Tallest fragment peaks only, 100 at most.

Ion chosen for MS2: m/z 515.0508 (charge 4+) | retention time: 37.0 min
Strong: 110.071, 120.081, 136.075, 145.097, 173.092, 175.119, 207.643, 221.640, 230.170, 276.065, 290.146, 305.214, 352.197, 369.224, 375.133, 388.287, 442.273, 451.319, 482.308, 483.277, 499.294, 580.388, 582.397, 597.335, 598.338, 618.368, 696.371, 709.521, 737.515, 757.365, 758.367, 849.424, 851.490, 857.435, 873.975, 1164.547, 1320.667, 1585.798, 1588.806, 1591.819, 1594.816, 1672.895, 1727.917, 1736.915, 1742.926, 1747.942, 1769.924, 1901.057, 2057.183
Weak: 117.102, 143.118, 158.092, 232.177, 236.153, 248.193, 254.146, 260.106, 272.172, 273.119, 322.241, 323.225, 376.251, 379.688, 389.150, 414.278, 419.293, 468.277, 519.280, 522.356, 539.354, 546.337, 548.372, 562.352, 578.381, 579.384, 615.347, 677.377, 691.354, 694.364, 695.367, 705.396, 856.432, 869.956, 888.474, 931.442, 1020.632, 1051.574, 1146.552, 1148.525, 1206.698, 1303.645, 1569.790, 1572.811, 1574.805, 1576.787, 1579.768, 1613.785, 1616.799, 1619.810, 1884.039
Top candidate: [+304.2071]-K[+304.2071]PGEADK[+304.2071]EDR, probability 99%
Elemental formula: C70[13C]21H152N18[15N]6O28; Precursor error: +0.3 ppm; Share of listed intensity explained: 20%; Bonds covered: 6 of 9; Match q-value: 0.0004; Protein: Intraflagellar transport protein 140 homolog (Ift140, E9PY46); Position in protein: 734-743; Neutral mass: 2056.174 Da; Order taken from the database: P2-E4, K7-E8
Annotation: 175.119 = y1 +R | 290.146 = y2 +D | 851.490 = y4 +K[+304.2071]E | 519.280 = y6++ +AD | 1320.667 = y9 +PGE | 737.515 = b1 +[+304.2071]-K[+304.2071] | 1020.632 = b4 +PGE | 546.337 = b5++ +A | 1206.698 = b6 +D | 158.092 = y1-NH3 | 273.119 = y2-NH3 | 1303.645 = y9-NH3 | 709.521 = a1 | 2057.183 = precursor | 305.214 = tag ion

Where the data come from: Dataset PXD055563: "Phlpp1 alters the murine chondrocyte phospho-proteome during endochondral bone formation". Sample species: Mus musculus. Recorded for this sample: material: chondrocytes; extract: total protein (unenriched); fraction: 04. Proteolysis: trypsin. Mass spectrometer: Orbitrap Fusion Lumos.